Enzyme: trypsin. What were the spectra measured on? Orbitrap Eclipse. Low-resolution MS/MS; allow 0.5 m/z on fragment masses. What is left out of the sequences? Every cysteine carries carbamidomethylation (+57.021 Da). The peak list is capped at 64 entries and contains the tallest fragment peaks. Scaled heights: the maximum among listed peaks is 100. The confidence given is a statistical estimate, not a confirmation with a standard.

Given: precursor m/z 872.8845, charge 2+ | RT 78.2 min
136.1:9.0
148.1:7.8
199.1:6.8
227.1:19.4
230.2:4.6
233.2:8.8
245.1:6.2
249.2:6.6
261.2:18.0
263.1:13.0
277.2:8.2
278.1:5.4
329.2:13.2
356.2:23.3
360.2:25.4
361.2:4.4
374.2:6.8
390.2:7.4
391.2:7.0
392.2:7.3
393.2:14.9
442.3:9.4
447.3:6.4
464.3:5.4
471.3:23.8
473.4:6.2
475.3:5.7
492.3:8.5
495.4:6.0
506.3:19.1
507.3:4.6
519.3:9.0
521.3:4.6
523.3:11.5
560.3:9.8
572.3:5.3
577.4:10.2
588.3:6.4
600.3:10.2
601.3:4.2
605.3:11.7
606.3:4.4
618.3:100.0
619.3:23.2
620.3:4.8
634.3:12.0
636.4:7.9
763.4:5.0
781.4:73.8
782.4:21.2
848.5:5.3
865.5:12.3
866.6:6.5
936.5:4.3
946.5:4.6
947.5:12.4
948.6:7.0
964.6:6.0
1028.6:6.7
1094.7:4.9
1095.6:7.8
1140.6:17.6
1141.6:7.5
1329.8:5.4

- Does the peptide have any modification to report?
  Negative.

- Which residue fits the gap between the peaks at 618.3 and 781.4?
  The gap is 163.1, which matches tyrosine (Y), residue mass 163.1.

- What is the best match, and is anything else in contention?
  * LYNDVPYVYPEEDE | 99%

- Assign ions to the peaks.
  136.1 = Y immonium, 148.1 = y(1), 245.1 = y(2)-H2O, 249.2 = a(2), 263.1 = y(2), 277.2 = b(2), 392.2 = y(3), 506.3 = b(4), 507.3 = b(4) M+1, 521.3 = y(4), 577.4 = a(5), 588.3 = b(5)-NH3, 600.3 = y(5)-H2O, 605.3 = b(5), 606.3 = b(5) M+1, 618.3 = y(5), 619.3 = y(5) M+1, 763.4 = y(6)-H2O, 781.4 = y(6), 782.4 = y(6) M+1, 848.5 = b(7)-NH3, 865.5 = b(7), 866.6 = b(7) M+1, 936.5 = a(8), 946.5 = b(8)-H2O, 947.5 = b(8)-NH3, 948.6 = b(8)-NH3 M+1, 964.6 = b(8), 1140.6 = y(9), 1141.6 = y(9) M+1

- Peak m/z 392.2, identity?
  m/z 392.2 is y(3): the last 3 residues (EDE), charge 1+.

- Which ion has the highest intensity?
  At m/z 618.3: y(5), corresponding to the last 5 residues (PEEDE), charge 1+.